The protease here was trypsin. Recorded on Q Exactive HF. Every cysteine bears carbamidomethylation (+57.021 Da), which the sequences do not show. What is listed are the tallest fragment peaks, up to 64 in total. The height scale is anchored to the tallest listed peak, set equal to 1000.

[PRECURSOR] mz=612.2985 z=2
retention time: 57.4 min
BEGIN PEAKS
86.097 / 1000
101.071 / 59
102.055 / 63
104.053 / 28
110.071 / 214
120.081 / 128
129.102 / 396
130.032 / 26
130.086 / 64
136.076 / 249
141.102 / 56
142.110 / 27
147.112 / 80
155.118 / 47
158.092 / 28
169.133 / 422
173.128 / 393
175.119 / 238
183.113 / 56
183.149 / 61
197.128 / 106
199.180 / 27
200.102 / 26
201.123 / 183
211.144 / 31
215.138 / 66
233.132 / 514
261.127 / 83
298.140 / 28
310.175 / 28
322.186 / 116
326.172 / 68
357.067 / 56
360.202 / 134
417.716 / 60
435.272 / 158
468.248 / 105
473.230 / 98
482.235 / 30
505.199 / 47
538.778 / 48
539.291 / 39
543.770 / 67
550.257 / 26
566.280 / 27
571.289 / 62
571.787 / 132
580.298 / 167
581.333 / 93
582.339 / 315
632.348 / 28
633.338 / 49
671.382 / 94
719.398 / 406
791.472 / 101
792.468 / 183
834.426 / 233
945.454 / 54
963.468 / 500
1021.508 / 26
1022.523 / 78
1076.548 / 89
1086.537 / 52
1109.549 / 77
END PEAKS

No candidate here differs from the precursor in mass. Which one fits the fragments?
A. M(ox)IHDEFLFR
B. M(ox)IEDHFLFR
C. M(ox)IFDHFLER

The peptide is M(ox)IEDHFLFR (B). Matched b and y ions per candidate: 9 for A, 14 for B and 6 for C.

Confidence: 99%
Marked peaks: 86.097 immonium L/I, 102.055 immonium E, 104.053 immonium M, 110.071 immonium H, 120.081 immonium F, 158.092 y1-NH3, 175.119 y1, 197.128 b2-CH4SO, 233.132 a2, 261.127 b2, 322.186 y2, 326.172 b3-CH4SO, 360.202 y5++, 417.716 y6++, 435.272 y3, 473.230 y7-H2O++, 482.235 y7++, 505.199 b4, 538.778 y8++, 580.298 precursor-CH4SO++, 582.339 y4, 719.398 y5, 834.426 y6, 945.454 y7-H2O, 963.468 y7, 1076.548 y8